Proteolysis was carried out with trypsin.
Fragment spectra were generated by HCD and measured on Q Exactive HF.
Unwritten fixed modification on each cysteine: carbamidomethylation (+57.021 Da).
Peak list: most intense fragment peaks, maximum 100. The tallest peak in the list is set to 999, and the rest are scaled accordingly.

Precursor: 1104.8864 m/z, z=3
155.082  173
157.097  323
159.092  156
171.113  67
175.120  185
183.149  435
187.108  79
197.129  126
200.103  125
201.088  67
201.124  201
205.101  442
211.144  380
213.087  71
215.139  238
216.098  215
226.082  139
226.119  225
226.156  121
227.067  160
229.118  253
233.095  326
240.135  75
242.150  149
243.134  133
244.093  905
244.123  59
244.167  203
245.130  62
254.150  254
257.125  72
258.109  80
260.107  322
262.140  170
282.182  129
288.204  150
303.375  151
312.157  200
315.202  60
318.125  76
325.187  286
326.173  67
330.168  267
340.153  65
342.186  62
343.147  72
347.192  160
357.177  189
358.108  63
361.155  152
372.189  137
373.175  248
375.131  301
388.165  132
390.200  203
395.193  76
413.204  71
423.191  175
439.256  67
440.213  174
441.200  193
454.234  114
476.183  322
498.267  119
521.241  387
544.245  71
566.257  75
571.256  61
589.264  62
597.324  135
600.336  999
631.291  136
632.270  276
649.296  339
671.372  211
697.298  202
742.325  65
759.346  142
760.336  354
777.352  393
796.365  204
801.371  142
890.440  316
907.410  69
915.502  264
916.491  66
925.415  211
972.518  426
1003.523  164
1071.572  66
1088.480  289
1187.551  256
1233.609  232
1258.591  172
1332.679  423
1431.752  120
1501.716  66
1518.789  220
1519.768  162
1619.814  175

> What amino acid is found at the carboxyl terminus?
Lysine, K.

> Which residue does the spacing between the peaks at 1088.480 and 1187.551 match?
The two peaks differ by 99.071; this matches valine (V), residue mass 99.068.

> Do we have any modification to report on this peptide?
None.

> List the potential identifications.
EALDHMVEYVAQNTPIMWLVGPFAPGVAEK
Certainty: 98%
Alternatives: none close

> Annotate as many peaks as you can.
159.09 is imm. W; 201.09 is b(2)+; 226.12 is int. APG; 254.15 is int. VGP; 325.19 is int. APGV; 330.17 is y(3)-NH3+; 340.15 is b(6)-H2O++; 342.19 is int. PIM; 347.19 is y(3)+; 357.18 is int. GVAE; 454.23 is int. PGVAE; 566.26 is b(5)+; 600.34 is y(6)+; 671.37 is y(7)+; 697.30 is b(6)+; 742.33 is b(13)-NH3++; 796.37 is b(7)+; 801.37 is b(14)++; 907.41 is b(8)-H2O+; 915.50 is y(9)+; 925.42 is b(8)+; 972.52 is y(10)+; 1071.57 is y(11)+; 1088.48 is b(9)+; 1187.55 is b(10)+; 1258.59 is b(11)+